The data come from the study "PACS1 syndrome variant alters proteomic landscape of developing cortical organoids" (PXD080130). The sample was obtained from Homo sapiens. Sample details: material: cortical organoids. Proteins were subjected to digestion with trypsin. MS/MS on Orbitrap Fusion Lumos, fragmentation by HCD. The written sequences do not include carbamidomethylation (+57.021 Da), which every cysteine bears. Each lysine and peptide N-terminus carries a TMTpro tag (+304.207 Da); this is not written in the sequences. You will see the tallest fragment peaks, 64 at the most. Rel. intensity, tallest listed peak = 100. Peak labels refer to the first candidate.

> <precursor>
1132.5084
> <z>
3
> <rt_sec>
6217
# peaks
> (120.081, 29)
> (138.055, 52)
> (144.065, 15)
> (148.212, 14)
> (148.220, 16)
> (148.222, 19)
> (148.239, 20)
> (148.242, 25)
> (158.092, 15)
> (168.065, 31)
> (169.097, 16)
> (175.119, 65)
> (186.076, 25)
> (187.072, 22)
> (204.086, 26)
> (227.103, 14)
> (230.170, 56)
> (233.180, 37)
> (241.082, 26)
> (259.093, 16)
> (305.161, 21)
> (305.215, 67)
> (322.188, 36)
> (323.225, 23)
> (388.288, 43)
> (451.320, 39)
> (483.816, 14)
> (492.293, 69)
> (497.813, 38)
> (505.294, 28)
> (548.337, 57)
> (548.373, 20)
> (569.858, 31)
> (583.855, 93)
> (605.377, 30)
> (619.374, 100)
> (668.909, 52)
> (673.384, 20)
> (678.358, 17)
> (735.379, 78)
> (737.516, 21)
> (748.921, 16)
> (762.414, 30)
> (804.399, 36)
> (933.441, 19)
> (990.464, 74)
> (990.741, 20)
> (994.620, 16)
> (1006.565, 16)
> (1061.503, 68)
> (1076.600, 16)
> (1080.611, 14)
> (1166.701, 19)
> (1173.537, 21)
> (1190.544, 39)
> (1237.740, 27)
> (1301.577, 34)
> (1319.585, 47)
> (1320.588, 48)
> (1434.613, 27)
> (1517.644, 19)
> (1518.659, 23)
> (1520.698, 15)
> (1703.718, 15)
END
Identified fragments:
ion	m/z
imm F	120.081
y1-NH3	158.092
y1	175.119
internal GE	187.072
internal EE-H2O	241.082
internal EE	259.093
y2-NH3	305.161
cleaved tag	305.215
y2	322.188
y4	492.293
b3^2	497.813
b4^2	548.337
b5^2	583.855
b6^2	619.374
b7^2	668.909
y6	678.358
y7	735.379
b1	737.516
b8^2	748.921
y8-H3PO4	804.399
y9-H3PO4	933.441
y10-H3PO4	990.464
b3	994.620
y11-H3PO4	1061.503
b5	1166.701
y12-H3PO4	1190.544
b6	1237.740
y13-H3PO4	1319.585
y13-H3PO4 isotope	1320.588
y14-H3PO4	1434.613
Putative peptide: KQETAAVCGET(+79.97)DEEAGES(+79.97)GGEGIFR (confident, 99%)
Elemental formula: C122[13C]14H219N33[15N]4O57P2S; Theoretical neutral mass: 3394.4923 Da; Intensity explained: 60%; Backbone bonds with an ion: 12 of 24; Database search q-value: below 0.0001; Organism: Homo sapiens; Measured neutral mass: 3394.503 Da; Residues the ladder does not order: Q2-E3, G9-S18, G20-E21, G22-I23